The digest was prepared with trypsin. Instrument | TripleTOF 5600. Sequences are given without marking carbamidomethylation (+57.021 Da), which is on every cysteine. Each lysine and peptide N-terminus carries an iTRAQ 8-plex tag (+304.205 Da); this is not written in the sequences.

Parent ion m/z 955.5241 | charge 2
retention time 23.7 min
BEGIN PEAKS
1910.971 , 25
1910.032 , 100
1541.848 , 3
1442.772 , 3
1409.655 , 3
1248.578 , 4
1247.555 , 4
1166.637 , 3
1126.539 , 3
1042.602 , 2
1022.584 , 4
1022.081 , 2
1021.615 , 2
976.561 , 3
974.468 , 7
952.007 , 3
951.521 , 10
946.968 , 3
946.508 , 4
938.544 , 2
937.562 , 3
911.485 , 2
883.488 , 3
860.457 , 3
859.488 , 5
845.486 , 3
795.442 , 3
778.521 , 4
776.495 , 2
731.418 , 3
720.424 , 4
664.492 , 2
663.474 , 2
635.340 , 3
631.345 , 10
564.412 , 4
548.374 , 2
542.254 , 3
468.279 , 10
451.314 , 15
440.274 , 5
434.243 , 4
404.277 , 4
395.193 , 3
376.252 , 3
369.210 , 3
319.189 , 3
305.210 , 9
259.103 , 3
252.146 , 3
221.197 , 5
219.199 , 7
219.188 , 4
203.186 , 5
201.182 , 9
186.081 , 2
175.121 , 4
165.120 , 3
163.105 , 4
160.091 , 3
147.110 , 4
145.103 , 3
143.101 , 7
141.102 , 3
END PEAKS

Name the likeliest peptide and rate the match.
* YYLDDSADVIK 99%

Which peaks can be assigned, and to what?
a1 at 440.274, y1 at 451.314, b1 at 468.279, y2 at 564.412, b2 at 631.345, y3 at 663.474, parent-H2O^2 at 946.508, b5 at 974.468, y8 at 1166.637, b8 at 1247.555, y10 at 1442.772

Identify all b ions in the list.
b1, b2, b5 and b8.